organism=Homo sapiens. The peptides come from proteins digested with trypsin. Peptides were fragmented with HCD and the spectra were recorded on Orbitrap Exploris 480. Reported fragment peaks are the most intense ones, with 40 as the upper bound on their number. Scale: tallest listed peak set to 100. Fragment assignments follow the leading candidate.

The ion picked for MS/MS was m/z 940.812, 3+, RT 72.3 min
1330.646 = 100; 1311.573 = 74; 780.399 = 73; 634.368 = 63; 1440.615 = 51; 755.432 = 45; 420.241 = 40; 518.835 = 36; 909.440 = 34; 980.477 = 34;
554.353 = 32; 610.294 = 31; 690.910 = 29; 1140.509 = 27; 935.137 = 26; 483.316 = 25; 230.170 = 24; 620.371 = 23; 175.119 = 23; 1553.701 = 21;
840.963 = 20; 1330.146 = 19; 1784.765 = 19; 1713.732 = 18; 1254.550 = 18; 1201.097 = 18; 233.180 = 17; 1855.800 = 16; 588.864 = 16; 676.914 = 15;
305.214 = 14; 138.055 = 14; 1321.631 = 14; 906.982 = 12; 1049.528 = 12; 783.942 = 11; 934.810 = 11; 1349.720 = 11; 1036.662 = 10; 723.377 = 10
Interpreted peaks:
y12	1311.573
y7	780.399
b6^2	634.368
y13	1440.615
b8^2	755.432
b1	420.241
b4^2	518.835
y8	909.440
y9	980.477
b5^2	554.353
y5	610.294
b7^2	690.910
y10	1140.509
p-17^3	935.137
b3^2	483.316
y1	175.119
y14	1553.701
b10^2	840.963
y16	1784.765
y15	1713.732
y11	1254.550
y19^2	1201.097
y17	1855.800
intact tag	305.214
b14^2	1049.528
b9^2	783.942
p-18^3	934.810
b4	1036.662
y6	723.377
Rank 1: [TMTpro]-DK[TMTpro]LAAC[Carbamidomethyl]LEGNC[Carbamidomethyl]AEGLGTNYR [very strong, 99%]
Formula: C106[13C]14H196N30[15N]4O39S2
Matched intensity: 76%
Cleavages seen: 15 of 19
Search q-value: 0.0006
Species: Homo sapiens
Precursor neutral mass: 2819.414 Da